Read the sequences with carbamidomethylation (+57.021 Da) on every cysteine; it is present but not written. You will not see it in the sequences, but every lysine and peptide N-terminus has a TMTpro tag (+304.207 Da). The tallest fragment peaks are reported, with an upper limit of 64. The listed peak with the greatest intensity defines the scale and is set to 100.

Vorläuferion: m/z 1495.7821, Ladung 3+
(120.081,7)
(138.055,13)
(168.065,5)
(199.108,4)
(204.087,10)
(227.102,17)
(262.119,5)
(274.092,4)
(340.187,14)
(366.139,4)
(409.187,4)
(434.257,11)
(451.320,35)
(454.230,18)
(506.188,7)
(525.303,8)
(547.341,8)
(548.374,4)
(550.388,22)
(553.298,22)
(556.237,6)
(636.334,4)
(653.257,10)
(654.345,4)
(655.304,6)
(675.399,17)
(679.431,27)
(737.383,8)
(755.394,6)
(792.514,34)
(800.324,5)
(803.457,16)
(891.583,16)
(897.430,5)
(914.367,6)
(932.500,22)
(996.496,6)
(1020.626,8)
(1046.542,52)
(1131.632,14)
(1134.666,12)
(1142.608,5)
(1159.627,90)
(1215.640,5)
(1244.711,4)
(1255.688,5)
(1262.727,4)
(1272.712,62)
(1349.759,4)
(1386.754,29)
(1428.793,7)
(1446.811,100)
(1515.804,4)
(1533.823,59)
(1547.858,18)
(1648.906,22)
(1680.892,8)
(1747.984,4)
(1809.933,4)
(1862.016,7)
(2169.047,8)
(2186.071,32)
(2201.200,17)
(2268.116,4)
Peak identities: 1446.811 = y(10), 1159.627 = b(7), 1272.712 = b(8), 1533.823 = b(10), 1046.542 = b(6), 451.320 = y(1), 792.514 = y(4), 2186.071 = b(15), 1386.754 = b(9), 679.431 = y(3), 550.388 = y(2), 932.500 = b(5), 1648.906 = y(12), 553.298 = int. PEINV, 454.230 = int. PEIN, 1547.858 = y(11), 227.102 = int. PE, 2201.200 = y(17), 675.399 = b(3), 891.583 = y(5), 803.457 = b(4), 340.187 = int. PEI, 1131.632 = a(7), 1134.666 = y(7), 434.257 = b(1), 2169.047 = b(15)-NH3, 1020.626 = y(6), 1680.892 = b(11), 547.341 = b(2), 1428.793 = y(10)-H2O, 1862.016 = y(14), 120.081 = imm(F), 506.188 = int. FEDN, 556.237 = int. PSQNE, 655.304 = int. PSQNEV, 1142.608 = b(7)-NH3, 1255.688 = b(8)-NH3, 262.119 = int. NF, 199.108 = int. TP, 409.187 = int. NFF, 1349.759 = y(9), 1515.804 = b(10)-H2O, 1809.933 = b(12), 1747.984 = y(13), 654.345 = int. PEINVT, 1262.727 = y(8), 2268.116 = b(16)-NH3, 1244.711 = y(8)-H2O
Match: ELQQENIINFFEDNFVPEINVTTPSQNEVLEVK (0.99)
Modified residues: only the fixed ones
Mass error: -0.1 ppm
Matched intensity: 90%
Bond coverage: 28 of 32
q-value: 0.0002
Source protein: Amphiphysin (Amph, O08838)
Species: Rattus norvegicus
Neutral mass: 4484.324 Da
Order not fixed by the main ion series: D13-F15, P17-I19

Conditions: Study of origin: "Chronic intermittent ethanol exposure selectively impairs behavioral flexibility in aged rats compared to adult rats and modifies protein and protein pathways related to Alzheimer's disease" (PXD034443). Biological source: Rattus norvegicus. Sample details: material: hippocampus; time: young adult (8 weeks old at start); tmt mix: ethanol gavage and water gavage rats; fraction: 21. Protease used: trypsin. Spectra from Q Exactive HF.